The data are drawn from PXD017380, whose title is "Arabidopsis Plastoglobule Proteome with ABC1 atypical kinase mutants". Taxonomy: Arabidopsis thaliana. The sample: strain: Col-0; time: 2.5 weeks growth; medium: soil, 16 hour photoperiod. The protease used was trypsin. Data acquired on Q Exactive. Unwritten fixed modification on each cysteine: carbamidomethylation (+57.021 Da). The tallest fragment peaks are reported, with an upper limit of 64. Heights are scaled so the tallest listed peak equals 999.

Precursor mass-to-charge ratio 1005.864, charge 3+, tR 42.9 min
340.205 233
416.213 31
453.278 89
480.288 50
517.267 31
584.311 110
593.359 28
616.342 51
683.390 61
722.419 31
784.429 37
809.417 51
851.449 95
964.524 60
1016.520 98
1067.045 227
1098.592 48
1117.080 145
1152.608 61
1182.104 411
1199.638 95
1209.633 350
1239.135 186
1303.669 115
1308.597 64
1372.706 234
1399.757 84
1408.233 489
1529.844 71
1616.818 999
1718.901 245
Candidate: TVPLEIMVTGEKTPFYGSTLEELGLYK
Reliability: 0.99
PTMs: none | Elemental formula: C139H219N29O43S | Theoretical neutral mass: 3014.5562 Da | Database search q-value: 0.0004 | Observed mass: 3014.570 Da | Order not shown by the fragments: T1-V2, P3-I6, G10-T13, P14-F15, S18-T19, G24-K27
Peak identities: 480.288 -> y4, 593.359 -> y5, 722.419 -> y6, 851.449 -> y7, 964.524 -> y8, 1152.608 -> y10, 1209.633 -> y11, 1372.706 -> y12, 1616.818 -> y14, 1016.520 -> y18(2+), 1067.045 -> y19(2+), 1182.104 -> y21(2+), 1408.233 -> y25(2+), 784.429 -> b7, 1399.757 -> b13, 416.213 -> TGEK internal, 584.311 -> PLEIM internal